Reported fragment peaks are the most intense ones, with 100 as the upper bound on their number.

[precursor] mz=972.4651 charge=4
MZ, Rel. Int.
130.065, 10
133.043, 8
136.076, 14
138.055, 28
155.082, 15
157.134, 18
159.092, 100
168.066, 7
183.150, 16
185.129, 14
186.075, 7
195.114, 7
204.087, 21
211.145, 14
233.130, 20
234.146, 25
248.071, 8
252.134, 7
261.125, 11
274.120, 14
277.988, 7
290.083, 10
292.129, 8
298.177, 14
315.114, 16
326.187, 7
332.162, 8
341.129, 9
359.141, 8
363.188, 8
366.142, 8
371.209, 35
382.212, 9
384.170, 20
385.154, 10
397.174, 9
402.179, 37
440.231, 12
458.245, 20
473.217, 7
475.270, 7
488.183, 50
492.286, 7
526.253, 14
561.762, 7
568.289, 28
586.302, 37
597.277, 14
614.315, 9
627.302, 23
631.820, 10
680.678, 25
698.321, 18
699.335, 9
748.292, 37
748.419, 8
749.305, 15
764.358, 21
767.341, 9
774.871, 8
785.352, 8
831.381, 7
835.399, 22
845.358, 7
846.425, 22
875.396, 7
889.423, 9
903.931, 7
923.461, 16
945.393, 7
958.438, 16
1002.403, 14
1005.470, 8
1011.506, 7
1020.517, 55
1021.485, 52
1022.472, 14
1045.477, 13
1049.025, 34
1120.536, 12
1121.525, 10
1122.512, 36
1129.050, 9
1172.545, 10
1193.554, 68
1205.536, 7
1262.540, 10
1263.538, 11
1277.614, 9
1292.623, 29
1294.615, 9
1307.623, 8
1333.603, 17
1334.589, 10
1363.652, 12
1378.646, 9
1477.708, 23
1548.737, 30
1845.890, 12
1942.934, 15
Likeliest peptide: AIWSQPYPTC[+57.0215]EPLSC[+57.0215]GPPPTVANAVATGEAHTYESK 0.99
Mods: carbamidomethylation on C10 and carbamidomethylation on C15
Chemical formula: C171H256N44O56S2
Calculated mass: 3885.7978 Da
Mass error: +8.6 ppm
Intensity explained: 71%
Bond coverage: 24 of 35
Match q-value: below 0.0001
Residues whose order the peaks leave open: A1-I2, P6-Y7, P8-E11, P12-L13, P19-V21, T27-E29, S35-K36
Fragment ions: 133.043 imm(C(cam)), 136.076 imm(Y), 155.082 GP internal, 157.134 a2, 159.092 imm(W), 183.150 PL-CO internal, 185.129 b2, 195.114 PP internal, 211.145 PL internal, 233.130 PY-CO internal, 234.146 y2, 248.071 SC[+57.0215] internal, 252.134 GPP internal, 261.125 PY internal, 274.120 WS internal, 290.083 C[+57.0215]E internal, 298.177 PLS internal, 315.114 C[+57.0215]GP internal, 341.129 PTC[+57.0215]-H2O internal, 359.141 PTC[+57.0215] internal, 363.188 y3, 371.209 b3, 384.170 WSQ-H2O internal, 402.179 WSQ internal, 440.231 b4-H2O, 458.245 b4, 473.217 AHTY internal, 488.183 PTC[+57.0215]E internal, 492.286 PPPTV internal, 526.253 y4, 561.762 y10^2+, 568.289 b5-H2O, 586.302 b5, 597.277 y11^2+, 627.302 y5, 680.678 y20^3+, 698.321 PTC[+57.0215]EPL internal, 764.358 y6, 774.871 y15^2+, 835.399 y7, 846.425 b7, 923.461 y18^2+, 1011.506 y20-H2O^2+, 1020.517 y20^2+, 1049.025 y21^2+, 1120.536 y22-NH3^2+, 1122.512 y10, 1129.050 y22^2+, 1172.545 y23^2+, 1193.554 y11, 1277.614 y25^2+, 1292.623 y12, 1333.603 b11, 1363.652 y13, 1477.708 y14, 1548.737 y15, 1845.890 y18, 1942.934 y19

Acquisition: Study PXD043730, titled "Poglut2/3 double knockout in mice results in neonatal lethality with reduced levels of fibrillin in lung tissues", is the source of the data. Derived from Mus musculus. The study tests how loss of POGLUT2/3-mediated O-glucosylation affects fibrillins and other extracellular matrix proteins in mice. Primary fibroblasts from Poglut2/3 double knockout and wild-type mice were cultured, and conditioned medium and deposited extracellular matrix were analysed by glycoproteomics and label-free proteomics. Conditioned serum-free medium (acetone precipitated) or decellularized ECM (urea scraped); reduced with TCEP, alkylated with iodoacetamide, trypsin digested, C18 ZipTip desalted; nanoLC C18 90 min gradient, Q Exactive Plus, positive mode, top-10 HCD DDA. For digestion, trypsin was used. The peptide ions were fragmented by HCD.